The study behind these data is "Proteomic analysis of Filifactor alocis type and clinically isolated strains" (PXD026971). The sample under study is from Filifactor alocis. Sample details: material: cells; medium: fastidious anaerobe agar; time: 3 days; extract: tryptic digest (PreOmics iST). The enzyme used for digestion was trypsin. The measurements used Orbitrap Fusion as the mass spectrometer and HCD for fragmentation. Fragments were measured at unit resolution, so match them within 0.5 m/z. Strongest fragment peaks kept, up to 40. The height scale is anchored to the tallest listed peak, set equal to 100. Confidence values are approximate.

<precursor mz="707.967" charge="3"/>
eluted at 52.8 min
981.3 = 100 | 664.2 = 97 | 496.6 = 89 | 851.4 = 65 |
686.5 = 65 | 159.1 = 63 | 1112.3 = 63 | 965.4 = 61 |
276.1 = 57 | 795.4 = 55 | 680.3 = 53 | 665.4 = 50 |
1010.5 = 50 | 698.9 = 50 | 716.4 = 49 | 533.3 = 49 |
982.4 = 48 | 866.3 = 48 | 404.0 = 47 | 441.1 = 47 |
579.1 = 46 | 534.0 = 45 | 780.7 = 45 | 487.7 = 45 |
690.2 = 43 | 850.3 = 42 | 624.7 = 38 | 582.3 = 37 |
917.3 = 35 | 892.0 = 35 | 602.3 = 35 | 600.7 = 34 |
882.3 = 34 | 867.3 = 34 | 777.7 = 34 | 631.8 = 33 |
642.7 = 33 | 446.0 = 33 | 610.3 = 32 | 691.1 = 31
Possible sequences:
- LGETHEGASQMDWM(+15.99)EQEK | 65%
- LGETHEGASQM(+15.99)DWMEQEK | 30%
The doubt is over which residue is modified.
Taxon: Filifactor alocis; Precursor neutral mass: 2120.879 Da
Fragment ions (best match): Imm-W (159.1); y2 (276.1); y3 (404.0); y4 (533.3); y10^2 (664.2); y5 (680.3); b8 or b14^2 (795.4); y6 (866.3); y6 iso1 (867.3); b9 (882.3); y7 (981.3); y7 iso1 (982.4); b10 (1010.5); y8 (1112.3)